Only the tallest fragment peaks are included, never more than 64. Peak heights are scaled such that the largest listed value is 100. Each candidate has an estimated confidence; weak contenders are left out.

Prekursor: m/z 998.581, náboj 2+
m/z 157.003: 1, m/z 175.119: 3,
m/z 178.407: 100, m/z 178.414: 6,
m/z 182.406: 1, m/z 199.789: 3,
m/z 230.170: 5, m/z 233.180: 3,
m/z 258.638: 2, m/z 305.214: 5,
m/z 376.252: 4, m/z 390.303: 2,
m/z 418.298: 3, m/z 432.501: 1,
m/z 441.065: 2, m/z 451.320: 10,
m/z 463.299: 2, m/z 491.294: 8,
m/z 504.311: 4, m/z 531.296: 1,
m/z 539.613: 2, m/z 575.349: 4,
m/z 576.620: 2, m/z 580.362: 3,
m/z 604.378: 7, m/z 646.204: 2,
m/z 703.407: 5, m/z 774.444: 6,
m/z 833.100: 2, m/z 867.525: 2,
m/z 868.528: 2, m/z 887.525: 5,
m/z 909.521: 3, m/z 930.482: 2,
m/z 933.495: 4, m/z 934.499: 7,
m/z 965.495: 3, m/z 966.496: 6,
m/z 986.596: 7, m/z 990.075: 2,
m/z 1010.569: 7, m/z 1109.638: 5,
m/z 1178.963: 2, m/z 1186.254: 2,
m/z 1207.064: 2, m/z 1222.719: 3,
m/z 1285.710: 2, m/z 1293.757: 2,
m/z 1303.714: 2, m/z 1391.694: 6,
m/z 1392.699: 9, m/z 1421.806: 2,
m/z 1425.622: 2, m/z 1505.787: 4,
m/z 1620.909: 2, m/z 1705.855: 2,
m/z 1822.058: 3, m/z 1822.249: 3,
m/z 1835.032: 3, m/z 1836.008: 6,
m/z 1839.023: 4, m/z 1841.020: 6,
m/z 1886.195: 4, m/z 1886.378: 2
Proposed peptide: [TMTpro]-AQAQALVTSELEK[TMTpro]
Estimated probability: 0.99
Intensity explained: 26%; Bonds covered: 11 of 12; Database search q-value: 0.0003; Taxon: Homo sapiens; Order taken from the database: S9-E10
Labelled peaks: 451.320 [y1]; 1010.569 [y6]; 986.596 [b7]; 774.444 [b5]; 305.214 [tag ion]; 703.407 [b4]; 887.525 [b6]; 1109.638 [y7]; 504.311 [b2]; 376.252 [b1]; 575.349 [b3]; 909.521 [y5]; 580.362 [y2]; 1222.719 [y8]; 990.075 [prec-17^2]; 1293.757 [y9]; 1303.714 [b10]; 1620.909 [y12]; 1285.710 [b10-18]; 1421.806 [y10]

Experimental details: The sample under study is from Homo sapiens. Sample conditions: strain: HCT116; material: cell lysate; extract: soluble fraction after 48-58 °C heat gradient; multiplexed treatments: water control, O-acetyl-ADP-ribose, ADP-ribose, nicotinamide, NAD, AMP (1 mM each). The proteins were cleaved with trypsin. The instrument was Orbitrap Fusion Lumos, and the fragmentation method was HCD.